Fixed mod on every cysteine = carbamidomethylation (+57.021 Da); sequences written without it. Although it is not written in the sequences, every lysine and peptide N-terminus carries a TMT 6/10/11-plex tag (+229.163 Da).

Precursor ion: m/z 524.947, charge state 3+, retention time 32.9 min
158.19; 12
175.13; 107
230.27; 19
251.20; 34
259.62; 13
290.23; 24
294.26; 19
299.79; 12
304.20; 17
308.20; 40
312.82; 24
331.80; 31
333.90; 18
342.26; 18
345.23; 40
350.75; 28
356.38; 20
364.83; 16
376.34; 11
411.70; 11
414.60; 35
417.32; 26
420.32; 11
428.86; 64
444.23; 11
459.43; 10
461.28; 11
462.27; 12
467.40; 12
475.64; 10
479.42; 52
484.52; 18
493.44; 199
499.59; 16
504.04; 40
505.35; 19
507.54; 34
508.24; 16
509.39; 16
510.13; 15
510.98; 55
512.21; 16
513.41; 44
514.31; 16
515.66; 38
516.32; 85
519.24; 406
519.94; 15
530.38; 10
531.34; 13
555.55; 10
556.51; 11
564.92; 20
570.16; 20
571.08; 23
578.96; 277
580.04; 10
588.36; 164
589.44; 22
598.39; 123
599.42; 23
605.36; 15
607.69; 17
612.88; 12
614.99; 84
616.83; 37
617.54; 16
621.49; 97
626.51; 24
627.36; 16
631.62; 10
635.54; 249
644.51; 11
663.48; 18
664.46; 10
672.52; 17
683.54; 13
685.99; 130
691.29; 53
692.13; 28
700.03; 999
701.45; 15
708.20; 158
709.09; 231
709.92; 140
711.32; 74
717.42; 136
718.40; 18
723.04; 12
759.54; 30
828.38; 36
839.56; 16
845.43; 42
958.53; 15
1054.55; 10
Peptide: DRNLQEGNLER (99%)
Calculated monoisotopic mass: 1571.8219 Da
Share of listed intensity explained: 59%
Protein match: Transmembrane emp24 domain-containing protein 1 (TMED1, Q13445)
Species: Homo sapiens
Fragment matches: 700.03: b10 2+; 519.24: precursor-H2O 3+; 578.96: b8 2+; 635.54: b9 2+; 493.44: b6 2+; 588.36: y5; 717.42: y6; 598.39: b3-NH3; 175.13: y1; 614.99: y10 2+; 711.32: b4-NH3; 428.86: b5 2+; 845.43: y7; 308.20: b3 2+; 345.23: b1; 828.38: y7-NH3; 251.20: b2 2+; 417.32: y3; 599.42: b3-NH3 isotope; 589.44: y5 isotope; 718.40: y6 isotope

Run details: The analysed material came from Homo sapiens. Peptides were generated by digestion with trypsin. Note that the data were acquired on Orbitrap Fusion Lumos with CID fragmentation. The fragment scans are low resolution (about ±0.5 m/z).